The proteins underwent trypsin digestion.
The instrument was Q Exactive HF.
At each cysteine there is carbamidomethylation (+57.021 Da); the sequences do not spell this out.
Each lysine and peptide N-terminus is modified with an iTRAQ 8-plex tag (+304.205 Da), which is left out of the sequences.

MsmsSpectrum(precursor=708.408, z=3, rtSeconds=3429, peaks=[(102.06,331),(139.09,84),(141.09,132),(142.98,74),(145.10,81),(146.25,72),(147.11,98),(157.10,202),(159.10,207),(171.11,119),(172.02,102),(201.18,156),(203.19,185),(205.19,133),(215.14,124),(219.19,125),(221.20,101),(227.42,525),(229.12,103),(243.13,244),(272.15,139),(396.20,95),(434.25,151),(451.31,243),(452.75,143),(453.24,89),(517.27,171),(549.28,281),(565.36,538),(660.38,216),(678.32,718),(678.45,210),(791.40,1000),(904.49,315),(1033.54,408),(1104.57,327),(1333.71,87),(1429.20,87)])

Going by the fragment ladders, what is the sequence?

The precursor at m/z 708.408 with charge 3+ has a neutral mass of 2122.202 Da.

y-ion ladder, read starting at the C-terminus, from H2O plus a proton (19.018):
y1 451.31: +432.29 = K(+304.21)
y2 565.36: +114.05 = N
y3 678.45: +113.09 = L/I
Spacing between the final y ion and MH+: 1444.76 = residues left unassigned

The b series is read from the N-terminus and starts from a proton (1.007):
b1 434.25: +433.24 = E with the terminal +304.21
b2 549.28: +115.03 = D
b3 678.32: +129.04 = E
b4 791.40: +113.08 = L/I
b5 904.49: +113.09 = L/I
b6 1033.54: +129.05 = E
b7 1104.57: +71.03 = A

Across the two ladders, b 1104.57 to the complement of y 678.45: 341.20 = residues left unassigned

Together the steps give EDELLEA(341.20 Da)LNK, with each open stretch written as its mass. Each L may be isoleucine.

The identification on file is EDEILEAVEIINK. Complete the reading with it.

341.20 = VEI (calculated 341.195)
The whole peptide comes to 2122.198 Da, against 2122.202 measured.

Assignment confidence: firm, 99%
Peak identities:
791.40	b4
678.32	b3
565.36	y2
1033.54	b6
102.06	immonium E
1104.57	b7
904.49	b5
549.28	b2
243.13	internal-EI
451.31	y1
678.45	y3
434.25	b1
215.14	internal-EI-CO
171.11	internal-AV